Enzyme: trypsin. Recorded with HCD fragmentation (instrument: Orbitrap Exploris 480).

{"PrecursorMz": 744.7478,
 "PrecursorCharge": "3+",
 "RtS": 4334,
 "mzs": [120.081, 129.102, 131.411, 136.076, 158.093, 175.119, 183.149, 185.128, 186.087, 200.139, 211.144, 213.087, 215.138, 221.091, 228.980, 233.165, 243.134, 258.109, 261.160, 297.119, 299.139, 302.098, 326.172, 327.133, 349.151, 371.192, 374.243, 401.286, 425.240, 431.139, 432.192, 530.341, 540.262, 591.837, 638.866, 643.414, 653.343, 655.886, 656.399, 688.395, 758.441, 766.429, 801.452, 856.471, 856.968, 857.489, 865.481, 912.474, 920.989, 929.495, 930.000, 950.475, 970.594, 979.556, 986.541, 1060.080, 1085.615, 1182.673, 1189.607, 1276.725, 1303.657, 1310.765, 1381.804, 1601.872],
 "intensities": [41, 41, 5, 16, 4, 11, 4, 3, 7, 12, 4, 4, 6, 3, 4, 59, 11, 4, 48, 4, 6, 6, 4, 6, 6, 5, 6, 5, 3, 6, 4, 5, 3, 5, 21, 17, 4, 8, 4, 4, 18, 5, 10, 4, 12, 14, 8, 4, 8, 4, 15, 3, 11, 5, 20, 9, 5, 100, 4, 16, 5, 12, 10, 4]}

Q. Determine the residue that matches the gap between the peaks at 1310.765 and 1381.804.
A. Peak-to-peak difference 71.039; matches alanine (A), residue mass 71.037.

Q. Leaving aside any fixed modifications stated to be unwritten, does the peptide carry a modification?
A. No modification to report.

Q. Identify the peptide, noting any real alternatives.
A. IFLEQGYAKPDLVDLELLR (99%)

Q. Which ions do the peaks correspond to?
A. {"175.12": "y1+", "401.29": "y3+", "643.41": "y5+", "758.44": "y6+", "970.59": "y8+", "1085.62": "y9+", "1182.67": "y10+", "591.84": "y10++", "1310.77": "y11+", "655.89": "y11++", "1381.80": "y12+", "801.45": "y14++", "865.48": "y15++", "930.00": "y16++", "986.54": "y17++", "1060.08": "y18++", "261.16": "b2+", "374.24": "b3+", "158.09": "y1-NH3+", "856.47": "y15-H2O++", "856.97": "y15-NH3++", "920.99": "y16-H2O++", "233.17": "a2+", "200.14": "int AK", "213.09": "int PD", "215.14": "int LE-CO", "221.09": "int GY", "243.13": "int LE", "258.11": "int EQ", "326.17": "int PDL", "349.15": "int QGY", "371.19": "int LEQ", "425.24": "int PDLV", "120.08": "Imm-F", "136.08": "Imm-Y"}
Probably co-isolated: NAGGPYYLLSFMR/2 at m/z 744.87, with b2+ 186.09, y4+ 540.26, y5+ 653.34, y6+ 766.43, y7+ 929.50, y9+ 1189.61, y11+ 1303.66